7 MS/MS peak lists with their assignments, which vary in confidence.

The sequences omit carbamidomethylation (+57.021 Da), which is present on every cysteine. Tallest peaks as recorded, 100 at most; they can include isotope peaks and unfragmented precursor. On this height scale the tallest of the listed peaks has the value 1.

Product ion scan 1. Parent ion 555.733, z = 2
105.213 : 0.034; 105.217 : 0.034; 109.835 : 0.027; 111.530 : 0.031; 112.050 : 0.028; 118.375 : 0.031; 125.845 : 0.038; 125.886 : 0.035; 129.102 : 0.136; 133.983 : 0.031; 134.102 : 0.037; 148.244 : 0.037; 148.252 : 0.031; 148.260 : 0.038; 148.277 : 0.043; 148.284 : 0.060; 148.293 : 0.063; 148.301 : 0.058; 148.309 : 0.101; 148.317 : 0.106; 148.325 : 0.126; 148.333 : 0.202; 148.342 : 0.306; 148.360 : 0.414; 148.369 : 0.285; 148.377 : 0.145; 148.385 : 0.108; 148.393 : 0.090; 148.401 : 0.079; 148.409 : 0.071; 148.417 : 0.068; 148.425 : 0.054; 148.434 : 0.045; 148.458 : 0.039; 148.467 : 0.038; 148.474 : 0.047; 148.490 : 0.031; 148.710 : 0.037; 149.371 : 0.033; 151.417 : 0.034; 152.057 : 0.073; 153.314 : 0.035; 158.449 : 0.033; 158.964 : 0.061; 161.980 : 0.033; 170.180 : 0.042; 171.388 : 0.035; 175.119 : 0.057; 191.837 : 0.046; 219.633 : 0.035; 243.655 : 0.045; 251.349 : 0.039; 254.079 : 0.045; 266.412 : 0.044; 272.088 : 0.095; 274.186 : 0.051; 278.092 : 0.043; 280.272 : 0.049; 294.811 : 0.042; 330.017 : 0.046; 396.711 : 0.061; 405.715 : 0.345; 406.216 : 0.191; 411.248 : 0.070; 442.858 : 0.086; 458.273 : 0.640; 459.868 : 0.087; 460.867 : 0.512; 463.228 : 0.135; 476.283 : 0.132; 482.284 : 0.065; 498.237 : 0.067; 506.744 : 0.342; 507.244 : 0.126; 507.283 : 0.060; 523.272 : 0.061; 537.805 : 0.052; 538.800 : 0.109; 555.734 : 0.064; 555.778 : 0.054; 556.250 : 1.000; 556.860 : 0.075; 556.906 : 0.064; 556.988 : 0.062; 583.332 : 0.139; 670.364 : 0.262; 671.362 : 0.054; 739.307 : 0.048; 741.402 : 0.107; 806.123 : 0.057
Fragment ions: {"175.119": "y1 +R", "274.186": "y2 +V", "411.248": "y3 +H", "482.284": "y4 +A", "583.332": "y5 +T", "670.364": "y6 +S", "741.402": "y7 +A", "405.715": "y8-H3PO4²⁺", "463.228": "y9-H3PO4²⁺", "272.088": "b3-H3PO4", "739.307": "b8-H3PO4", "506.744": "p-H3PO4²⁺", "555.734": "p²⁺", "406.216": "y8-H3PO4²⁺ isotope", "507.244": "p-H3PO4²⁺ isotope", "671.362": "y6 isotope"}
Top hit: SDS[+79.9663]ASTAHVR
Posterior probability: 85%
Next best: S[+79.9663]DSASTAHVR, probability 10%
Same sequence; the site is what is uncertain.
Modified residues: phosphorylation on S3
Theoretical neutral mass: 1109.4503 Da

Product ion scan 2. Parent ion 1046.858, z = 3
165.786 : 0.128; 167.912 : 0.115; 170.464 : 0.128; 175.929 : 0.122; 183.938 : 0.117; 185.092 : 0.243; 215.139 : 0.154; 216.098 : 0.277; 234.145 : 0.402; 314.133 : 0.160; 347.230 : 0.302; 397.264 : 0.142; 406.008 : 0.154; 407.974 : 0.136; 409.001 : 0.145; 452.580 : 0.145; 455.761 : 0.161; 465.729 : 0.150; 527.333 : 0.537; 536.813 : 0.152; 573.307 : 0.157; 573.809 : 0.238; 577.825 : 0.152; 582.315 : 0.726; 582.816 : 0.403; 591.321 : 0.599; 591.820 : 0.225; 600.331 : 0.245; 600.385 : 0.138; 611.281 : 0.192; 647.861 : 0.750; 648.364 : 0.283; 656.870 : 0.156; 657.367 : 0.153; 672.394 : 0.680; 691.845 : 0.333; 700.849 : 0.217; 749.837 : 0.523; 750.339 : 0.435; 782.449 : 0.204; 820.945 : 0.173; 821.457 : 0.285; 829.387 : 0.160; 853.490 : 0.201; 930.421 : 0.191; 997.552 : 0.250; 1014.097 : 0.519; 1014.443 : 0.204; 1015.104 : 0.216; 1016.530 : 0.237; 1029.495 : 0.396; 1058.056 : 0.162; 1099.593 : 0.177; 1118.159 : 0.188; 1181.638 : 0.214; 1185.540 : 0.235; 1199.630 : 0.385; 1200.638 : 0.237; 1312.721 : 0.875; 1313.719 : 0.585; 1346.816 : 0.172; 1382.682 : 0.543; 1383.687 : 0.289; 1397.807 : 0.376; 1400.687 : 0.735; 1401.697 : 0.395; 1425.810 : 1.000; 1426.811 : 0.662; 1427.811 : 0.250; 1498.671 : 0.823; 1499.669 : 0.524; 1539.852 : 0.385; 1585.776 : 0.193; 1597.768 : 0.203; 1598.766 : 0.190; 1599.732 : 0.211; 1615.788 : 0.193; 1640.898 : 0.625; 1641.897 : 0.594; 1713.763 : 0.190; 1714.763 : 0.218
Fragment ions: {"234.145": "y2 +SK", "347.230": "y3 +L", "672.394": "y6 +PDL", "1185.540": "y11", "1498.671": "y14 +PSE", "749.837": "y14²⁺", "1599.732": "y15 +T", "1713.763": "y16 +N", "527.333": "b5", "782.449": "b8 +PAS", "853.490": "b9 +A", "455.761": "b10²⁺ +G", "997.552": "b11 +S", "1199.630": "b13 +TT", "600.331": "b13²⁺", "1312.721": "b14 +L", "656.870": "b14²⁺", "1425.810": "b15 +I", "1539.852": "b16 +N", "1640.898": "b17 +T", "820.945": "b17²⁺", "1016.530": "y10-H3PO4", "1400.687": "y14-H3PO4", "700.849": "y14-H3PO4²⁺", "1615.788": "y16-H3PO4", "1181.638": "b13-H2O", "591.321": "b13-H2O²⁺", "647.861": "b14-H2O²⁺", "1397.807": "a15", "185.092": "int(PS)", "215.139": "int(TL)", "216.098": "int(NT)", "314.133": "int(PSE)", "591.820": "b13-H2O²⁺ isotope", "648.364": "b14-H2O²⁺ isotope", "657.367": "b14²⁺ isotope", "750.339": "y14²⁺ isotope", "821.457": "b17²⁺ isotope", "1200.638": "b13 isotope", "1313.719": "b14 isotope", "1401.697": "y14-H3PO4 isotope", "1426.811": "b15 isotope", "1427.811": "b15 2nd isotope", "1499.669": "y14 isotope", "1641.897": "b17 isotope", "1714.763": "y16 isotope"}
Top hit: RLGSLPASAGSTTLINTPSEASSST[+79.9663]PDLLSK
Posterior probability: 30%
Next best: RLGSLPASAGSTTLINTPSEASS[+79.9663]STPDLLSK, probability 25%; RLGSLPASAGSTTLINTPSEASSS[+79.9663]TPDLLSK, probability 25%; RLGSLPASAGSTTLINTPSEAS[+79.9663]SSTPDLLSK, probability 15%
Same sequence; the site is what is uncertain.

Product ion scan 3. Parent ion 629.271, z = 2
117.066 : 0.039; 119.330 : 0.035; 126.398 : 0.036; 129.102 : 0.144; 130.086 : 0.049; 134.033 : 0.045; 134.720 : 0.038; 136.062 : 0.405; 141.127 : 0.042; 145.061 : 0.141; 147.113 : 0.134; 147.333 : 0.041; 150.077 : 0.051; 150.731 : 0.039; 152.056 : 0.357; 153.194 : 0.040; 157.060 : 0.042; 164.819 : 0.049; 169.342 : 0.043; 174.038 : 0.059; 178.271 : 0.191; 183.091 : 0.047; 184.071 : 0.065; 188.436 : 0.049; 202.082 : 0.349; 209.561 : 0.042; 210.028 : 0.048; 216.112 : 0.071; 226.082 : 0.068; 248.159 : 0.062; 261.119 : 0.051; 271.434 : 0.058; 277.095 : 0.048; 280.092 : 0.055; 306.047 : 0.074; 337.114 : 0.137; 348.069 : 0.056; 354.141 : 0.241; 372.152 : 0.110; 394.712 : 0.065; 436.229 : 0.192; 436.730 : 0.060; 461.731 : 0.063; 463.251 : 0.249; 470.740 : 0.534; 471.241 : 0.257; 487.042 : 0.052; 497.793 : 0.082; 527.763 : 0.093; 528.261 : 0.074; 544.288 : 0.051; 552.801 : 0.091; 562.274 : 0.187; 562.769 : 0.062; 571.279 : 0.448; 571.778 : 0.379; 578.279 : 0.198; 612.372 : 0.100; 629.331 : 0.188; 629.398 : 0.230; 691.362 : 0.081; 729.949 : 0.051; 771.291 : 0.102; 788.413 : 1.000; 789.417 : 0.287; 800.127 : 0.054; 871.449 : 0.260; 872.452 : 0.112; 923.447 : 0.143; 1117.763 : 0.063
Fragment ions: {"147.113": "y1 +K", "248.159": "y2 +T", "463.251": "y4 +SQ", "578.279": "y5 +D", "691.362": "y6 +L", "788.413": "y7 +P", "394.712": "y7²⁺", "145.061": "b2 +SG", "202.082": "b3 +G", "129.102": "y1-H2O", "130.086": "y1-NH3", "871.449": "y8-H3PO4", "436.229": "y8-H3PO4²⁺", "184.071": "b3-H2O", "372.152": "b5-H3PO4", "117.066": "a2", "436.730": "y8-H3PO4²⁺ isotope", "789.417": "y7 isotope", "872.452": "y8-H3PO4 isotope"}
Top hit: SGGST[+79.9663]PLDSQTK
Posterior probability: 98%
Modified residues: phosphorylation on T5
Theoretical neutral mass: 1256.5286 Da

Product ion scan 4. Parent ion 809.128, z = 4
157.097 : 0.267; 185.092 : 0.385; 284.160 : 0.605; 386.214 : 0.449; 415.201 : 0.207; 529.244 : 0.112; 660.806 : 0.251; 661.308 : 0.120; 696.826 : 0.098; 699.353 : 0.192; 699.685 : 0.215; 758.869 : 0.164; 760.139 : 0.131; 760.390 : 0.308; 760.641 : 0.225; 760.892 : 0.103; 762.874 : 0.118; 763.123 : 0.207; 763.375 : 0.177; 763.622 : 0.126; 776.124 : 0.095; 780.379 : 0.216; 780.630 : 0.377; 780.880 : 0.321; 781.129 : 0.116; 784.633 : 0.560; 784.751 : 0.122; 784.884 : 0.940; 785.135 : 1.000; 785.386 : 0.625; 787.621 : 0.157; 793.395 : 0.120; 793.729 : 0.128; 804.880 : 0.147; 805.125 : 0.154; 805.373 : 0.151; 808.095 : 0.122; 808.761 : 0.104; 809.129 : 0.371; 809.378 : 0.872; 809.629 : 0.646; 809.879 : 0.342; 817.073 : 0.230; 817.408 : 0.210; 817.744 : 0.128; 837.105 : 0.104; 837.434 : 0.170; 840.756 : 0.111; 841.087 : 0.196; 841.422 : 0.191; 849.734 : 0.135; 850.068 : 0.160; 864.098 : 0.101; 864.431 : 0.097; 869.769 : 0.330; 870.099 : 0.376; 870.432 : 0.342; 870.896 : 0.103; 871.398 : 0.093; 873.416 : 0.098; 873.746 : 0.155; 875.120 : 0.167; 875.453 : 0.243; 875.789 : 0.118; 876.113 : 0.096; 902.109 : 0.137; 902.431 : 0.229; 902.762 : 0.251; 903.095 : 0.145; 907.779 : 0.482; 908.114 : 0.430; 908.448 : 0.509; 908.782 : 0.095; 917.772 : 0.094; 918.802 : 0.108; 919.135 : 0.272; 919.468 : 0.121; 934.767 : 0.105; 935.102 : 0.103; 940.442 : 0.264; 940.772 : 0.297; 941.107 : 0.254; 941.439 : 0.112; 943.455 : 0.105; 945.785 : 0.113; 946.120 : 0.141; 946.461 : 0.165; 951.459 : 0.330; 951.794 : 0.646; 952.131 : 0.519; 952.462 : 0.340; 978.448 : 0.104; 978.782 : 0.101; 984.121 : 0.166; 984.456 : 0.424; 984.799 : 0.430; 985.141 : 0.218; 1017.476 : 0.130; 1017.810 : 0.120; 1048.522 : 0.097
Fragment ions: no ion series assigned
Top hit: no reliable match

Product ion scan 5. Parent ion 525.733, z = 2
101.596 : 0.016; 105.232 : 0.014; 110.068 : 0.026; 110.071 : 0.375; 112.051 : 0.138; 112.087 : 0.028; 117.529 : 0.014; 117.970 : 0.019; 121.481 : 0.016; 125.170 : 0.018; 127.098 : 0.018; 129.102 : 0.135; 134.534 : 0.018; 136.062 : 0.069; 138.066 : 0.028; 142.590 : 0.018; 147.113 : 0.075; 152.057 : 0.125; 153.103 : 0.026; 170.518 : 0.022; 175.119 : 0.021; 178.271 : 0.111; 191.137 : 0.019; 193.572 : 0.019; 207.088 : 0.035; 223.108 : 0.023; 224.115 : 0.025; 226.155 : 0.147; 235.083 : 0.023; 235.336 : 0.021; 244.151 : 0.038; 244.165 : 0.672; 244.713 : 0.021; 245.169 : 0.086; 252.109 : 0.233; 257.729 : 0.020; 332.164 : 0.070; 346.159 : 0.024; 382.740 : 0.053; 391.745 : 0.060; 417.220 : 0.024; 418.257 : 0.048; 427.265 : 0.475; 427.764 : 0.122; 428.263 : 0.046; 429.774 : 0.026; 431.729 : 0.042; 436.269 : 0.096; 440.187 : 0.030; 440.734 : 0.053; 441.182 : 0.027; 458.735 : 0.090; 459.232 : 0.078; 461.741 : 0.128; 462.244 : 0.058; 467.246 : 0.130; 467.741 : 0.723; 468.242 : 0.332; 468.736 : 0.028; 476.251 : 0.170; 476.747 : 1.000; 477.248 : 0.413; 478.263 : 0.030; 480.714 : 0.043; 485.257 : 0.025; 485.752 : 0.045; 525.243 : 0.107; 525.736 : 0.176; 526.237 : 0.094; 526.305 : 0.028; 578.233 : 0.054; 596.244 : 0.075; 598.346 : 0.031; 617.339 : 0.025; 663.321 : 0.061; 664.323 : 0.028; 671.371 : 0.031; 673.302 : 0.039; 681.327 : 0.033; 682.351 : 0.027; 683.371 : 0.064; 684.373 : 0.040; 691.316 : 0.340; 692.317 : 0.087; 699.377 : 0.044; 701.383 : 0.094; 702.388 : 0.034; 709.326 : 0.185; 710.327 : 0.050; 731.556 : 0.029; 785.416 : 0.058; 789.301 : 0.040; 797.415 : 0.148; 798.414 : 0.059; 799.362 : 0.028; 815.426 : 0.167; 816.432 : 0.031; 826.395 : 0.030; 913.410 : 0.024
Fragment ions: {"147.113": "y1 +K", "244.165": "y2 +P", "799.362": "y7", "913.410": "y8 +N", "252.109": "b2 +HN", "440.187": "b4 +TS", "129.102": "y1-H2O", "226.155": "y2-H2O", "701.383": "y7-H3PO4", "815.426": "y8-H3PO4", "235.083": "b2-NH3", "596.244": "b6-H3PO4", "709.326": "b7-H3PO4", "789.301": "b7-H2O", "224.115": "a2", "476.747": "p-H3PO4²⁺", "525.736": "p²⁺", "110.071": "imm(H)", "245.169": "y2 isotope", "477.248": "p-H3PO4²⁺ isotope", "526.237": "p²⁺ isotope", "702.388": "y7-H3PO4 isotope", "710.327": "b7-H3PO4 isotope", "816.432": "y8-H3PO4 isotope"}
Top hit: HNTSS[+79.9663]SIPK
Posterior probability: 50%
Next best: HNTSSS[+79.9663]IPK, probability 25%; HNT[+79.9663]SSSIPK, probability 15%; HNTS[+79.9663]SSIPK, probability 10%
Same sequence; the site is what is uncertain.

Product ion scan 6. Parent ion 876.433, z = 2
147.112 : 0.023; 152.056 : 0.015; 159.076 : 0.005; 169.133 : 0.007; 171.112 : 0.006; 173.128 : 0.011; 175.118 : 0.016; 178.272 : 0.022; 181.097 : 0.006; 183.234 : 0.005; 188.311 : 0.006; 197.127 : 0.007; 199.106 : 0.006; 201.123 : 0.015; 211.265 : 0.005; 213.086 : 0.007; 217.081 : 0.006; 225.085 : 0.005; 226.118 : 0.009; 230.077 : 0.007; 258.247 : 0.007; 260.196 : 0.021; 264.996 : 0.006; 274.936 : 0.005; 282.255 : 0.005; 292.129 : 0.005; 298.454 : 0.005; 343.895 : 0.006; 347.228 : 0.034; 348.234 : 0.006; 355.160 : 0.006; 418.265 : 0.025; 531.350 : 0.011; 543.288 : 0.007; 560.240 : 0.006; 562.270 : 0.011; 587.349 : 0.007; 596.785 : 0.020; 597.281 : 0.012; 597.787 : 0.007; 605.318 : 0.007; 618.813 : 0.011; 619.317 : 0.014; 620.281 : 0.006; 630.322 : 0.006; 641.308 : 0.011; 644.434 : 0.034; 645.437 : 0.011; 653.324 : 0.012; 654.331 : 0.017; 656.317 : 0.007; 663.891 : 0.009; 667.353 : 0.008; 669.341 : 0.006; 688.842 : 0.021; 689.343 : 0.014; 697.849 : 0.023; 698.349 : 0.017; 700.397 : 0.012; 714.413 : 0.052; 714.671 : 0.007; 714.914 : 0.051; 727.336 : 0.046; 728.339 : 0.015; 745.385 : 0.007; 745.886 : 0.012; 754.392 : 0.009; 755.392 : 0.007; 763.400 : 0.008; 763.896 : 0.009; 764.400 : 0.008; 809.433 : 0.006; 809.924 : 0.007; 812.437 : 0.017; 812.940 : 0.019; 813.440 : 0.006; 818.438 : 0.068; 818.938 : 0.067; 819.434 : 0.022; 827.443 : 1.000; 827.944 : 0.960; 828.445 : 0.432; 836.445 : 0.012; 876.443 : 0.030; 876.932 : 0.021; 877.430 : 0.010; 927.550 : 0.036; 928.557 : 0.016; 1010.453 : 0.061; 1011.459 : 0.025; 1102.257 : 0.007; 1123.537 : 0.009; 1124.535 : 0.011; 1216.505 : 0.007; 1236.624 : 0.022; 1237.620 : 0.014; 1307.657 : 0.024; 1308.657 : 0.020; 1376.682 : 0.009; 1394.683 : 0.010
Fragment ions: {"147.112": "y1 +K", "260.196": "y2 +L", "347.228": "y3 +S", "418.265": "y4 +A", "531.350": "y5 +L", "644.434": "y6 +L", "927.550": "y9 +PAD", "663.891": "y12²⁺ +KRD", "714.413": "y13²⁺ +T", "727.336": "b6-H3PO4", "1010.453": "b9-H3PO4", "1123.537": "b10-H3PO4", "562.270": "b10-H3PO4²⁺", "1236.624": "b11-H3PO4", "618.813": "b11-H3PO4²⁺", "1307.657": "b12-H3PO4", "654.331": "b12-H3PO4²⁺", "1394.683": "b13-H3PO4", "697.849": "b13-H3PO4²⁺", "754.392": "b14-H3PO4²⁺", "827.443": "p-H3PO4²⁺", "876.443": "p²⁺", "159.076": "int(AS)", "173.128": "int(SL-CO)", "201.123": "int(SL)", "213.086": "int(DP)", "217.081": "int(DT)", "348.234": "y3 isotope", "619.317": "b11-H3PO4²⁺ isotope", "645.437": "y6 isotope", "698.349": "b13-H3PO4²⁺ isotope", "714.914": "y13²⁺ isotope", "728.339": "b6-H3PO4 isotope", "827.944": "p-H3PO4²⁺ isotope", "828.445": "p-H3PO4²⁺ 2nd isotope", "876.932": "p²⁺ isotope", "877.430": "p²⁺ 2nd isotope", "928.557": "y9 isotope", "1011.459": "b9-H3PO4 isotope", "1124.535": "b10-H3PO4 isotope", "1237.620": "b11-H3PO4 isotope", "1308.657": "b12-H3PO4 isotope"}
Top hit: [+42.0106]-S[+79.9663]DTKRDPADLLASLK
Posterior probability: 95%
Modified residues: acetylation on the N-terminus and phosphorylation on S1
Theoretical neutral mass: 1750.8502 Da

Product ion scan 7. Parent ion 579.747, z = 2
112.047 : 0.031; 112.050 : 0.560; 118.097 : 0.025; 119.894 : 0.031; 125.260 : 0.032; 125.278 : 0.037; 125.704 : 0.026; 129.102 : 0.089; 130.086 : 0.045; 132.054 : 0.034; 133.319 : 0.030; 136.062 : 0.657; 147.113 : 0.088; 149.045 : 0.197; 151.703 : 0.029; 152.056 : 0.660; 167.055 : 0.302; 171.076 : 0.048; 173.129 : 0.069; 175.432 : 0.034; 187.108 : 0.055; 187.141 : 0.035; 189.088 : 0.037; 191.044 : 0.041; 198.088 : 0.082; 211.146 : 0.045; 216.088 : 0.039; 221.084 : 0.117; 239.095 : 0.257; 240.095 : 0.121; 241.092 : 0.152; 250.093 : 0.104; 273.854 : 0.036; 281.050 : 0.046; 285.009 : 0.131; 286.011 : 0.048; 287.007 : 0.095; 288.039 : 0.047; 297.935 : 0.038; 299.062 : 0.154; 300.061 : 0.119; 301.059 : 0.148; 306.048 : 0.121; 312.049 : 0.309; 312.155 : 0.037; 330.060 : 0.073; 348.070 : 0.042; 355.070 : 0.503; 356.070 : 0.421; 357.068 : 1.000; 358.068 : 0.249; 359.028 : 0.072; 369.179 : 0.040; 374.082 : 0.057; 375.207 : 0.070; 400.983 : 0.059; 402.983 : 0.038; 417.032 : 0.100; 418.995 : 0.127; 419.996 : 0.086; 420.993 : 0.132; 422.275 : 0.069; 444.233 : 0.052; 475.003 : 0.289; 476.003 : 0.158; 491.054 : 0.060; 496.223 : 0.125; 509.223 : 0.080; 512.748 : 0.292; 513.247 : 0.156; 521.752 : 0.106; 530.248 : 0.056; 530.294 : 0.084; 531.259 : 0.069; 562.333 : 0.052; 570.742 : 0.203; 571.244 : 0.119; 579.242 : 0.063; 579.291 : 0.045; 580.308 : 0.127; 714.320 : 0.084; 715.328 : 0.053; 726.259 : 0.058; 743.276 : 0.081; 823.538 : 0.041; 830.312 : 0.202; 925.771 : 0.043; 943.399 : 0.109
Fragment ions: no ion series assigned
Top hit: unidentified

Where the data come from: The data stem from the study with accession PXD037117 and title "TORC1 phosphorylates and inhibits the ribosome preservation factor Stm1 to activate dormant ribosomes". Species listed for the study: Saccharomyces cerevisiae and Homo sapiens. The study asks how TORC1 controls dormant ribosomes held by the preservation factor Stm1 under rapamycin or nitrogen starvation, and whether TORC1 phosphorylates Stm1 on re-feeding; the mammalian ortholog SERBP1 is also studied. Instrument for these spectra: Orbitrap Fusion Lumos.